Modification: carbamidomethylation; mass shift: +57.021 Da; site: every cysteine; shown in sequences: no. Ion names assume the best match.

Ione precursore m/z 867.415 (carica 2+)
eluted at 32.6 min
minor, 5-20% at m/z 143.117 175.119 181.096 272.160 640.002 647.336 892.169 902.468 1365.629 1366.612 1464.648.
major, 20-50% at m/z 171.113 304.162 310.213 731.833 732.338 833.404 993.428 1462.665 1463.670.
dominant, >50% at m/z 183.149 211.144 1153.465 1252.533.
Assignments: 175.119 = y1 | 304.162 = y2 | 647.336 = y5 | 833.404 = y7 | 993.428 = y8 | 1153.465 = y9 | 1252.533 = y10 | 1365.629 = y11 | 1462.665 = y12 | 731.833 = y12(2+) | 171.113 = b2 | 272.160 = b3 | 143.117 = a2 | 183.149 = int PI-28 | 211.144 = int PI | 310.213 = int PIV | 732.338 = y12(2+) M+1 | 1463.670 = y12 M+1
Peptide: GLTPIVCCGETLEER, confident, 99%
Mods: only the fixed ones | Theoretical neutral mass: 1732.8124 Da | Matched intensity: 92% | Backbone bonds with an ion: 10 of 14 | Cleavage: one end was not made by the enzyme | Stretches of unproven order: G1-L2, G9-E10, T11-E13

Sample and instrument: Proteins were subjected to digestion with trypsin. Acquired on Q Exactive HF with HCD.